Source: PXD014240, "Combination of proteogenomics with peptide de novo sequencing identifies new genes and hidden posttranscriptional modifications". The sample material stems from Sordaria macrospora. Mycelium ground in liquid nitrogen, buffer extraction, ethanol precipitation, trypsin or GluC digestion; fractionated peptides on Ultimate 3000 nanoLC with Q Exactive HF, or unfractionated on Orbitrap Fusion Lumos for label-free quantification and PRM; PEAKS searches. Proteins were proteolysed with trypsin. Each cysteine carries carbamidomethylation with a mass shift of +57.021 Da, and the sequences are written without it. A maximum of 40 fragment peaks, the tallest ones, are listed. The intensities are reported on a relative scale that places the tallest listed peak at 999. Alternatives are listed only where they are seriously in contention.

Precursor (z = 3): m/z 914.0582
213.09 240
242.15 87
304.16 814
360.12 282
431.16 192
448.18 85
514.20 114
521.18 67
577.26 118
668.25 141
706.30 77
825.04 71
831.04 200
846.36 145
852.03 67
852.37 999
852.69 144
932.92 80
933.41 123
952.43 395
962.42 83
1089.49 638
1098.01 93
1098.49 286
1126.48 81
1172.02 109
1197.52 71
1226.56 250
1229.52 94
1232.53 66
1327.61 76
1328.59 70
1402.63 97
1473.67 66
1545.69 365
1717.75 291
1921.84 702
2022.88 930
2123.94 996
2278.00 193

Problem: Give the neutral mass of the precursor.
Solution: The neutral mass is 2739.153 Da, from (m/z − 1.00728) × 3.

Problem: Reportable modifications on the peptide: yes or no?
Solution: Yes (oxidation on M5).

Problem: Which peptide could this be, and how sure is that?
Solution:
1. GEPDM(+15.99)ATTGFGDAFTHHVFETGDER, probability 0.99

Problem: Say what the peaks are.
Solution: 213.09 (int. PD) | 304.16 (y2) | 360.12 (int. PDM(+15.99)) | 431.16 (int. PDM(+15.99)A) | 577.26 (y5) | 706.30 (y6) | 852.03 (y23(3+)) | 932.92 (y16(2+)) | 952.43 (y8) | 1089.49 (y9) | 1226.56 (y10) | 1327.61 (y11) | 1545.69 (y13) | 1717.75 (y15) | 1921.84 (y17) | 2022.88 (y18) | 2123.94 (y19) | 2278.00 (y21-CH4SO)